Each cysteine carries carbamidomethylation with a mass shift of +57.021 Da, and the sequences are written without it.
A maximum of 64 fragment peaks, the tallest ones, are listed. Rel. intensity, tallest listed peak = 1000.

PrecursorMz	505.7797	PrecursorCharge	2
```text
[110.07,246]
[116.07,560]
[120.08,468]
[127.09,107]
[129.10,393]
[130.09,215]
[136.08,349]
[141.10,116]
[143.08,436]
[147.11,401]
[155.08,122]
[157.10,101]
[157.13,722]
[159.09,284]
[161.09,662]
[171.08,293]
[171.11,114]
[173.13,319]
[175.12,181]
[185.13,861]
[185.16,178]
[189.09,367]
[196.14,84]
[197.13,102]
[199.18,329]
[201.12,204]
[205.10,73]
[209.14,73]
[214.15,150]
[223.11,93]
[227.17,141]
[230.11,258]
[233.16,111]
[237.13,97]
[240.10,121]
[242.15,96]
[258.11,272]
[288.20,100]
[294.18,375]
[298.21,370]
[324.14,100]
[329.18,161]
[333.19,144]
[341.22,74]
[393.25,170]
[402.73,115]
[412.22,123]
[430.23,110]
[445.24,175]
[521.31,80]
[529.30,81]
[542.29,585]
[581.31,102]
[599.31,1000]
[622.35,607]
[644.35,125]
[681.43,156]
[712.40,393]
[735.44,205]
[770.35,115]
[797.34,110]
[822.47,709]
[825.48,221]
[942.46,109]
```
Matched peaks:
- 120.08: imm F
- 129.10: y1-18
- 130.09: y1-17
- 147.11: y1
- 161.09: a2
- 171.08: b2-18
- 189.09: b2
- 258.11: b3-18
- 294.18: y2
- 329.18: internal TQV
- 393.25: y3
- 402.73: y7-18(2+)
- 430.23: internal SITQ
- 521.31: y4
- 622.35: y5
- 735.44: y6
- 822.47: y7
Leading candidate: STSITQVFK
Assignment confidence: 0.99
Modifications: none
Calculated monoisotopic mass: 1009.5444 Da
Mass error: +0.4 ppm
Order taken from the database: S1-T2

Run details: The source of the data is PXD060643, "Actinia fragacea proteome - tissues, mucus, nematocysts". The sample originates from Actinia fragacea. The protease used was trypsin. The mass spectrometer used for acquisition was Q Exactive HF.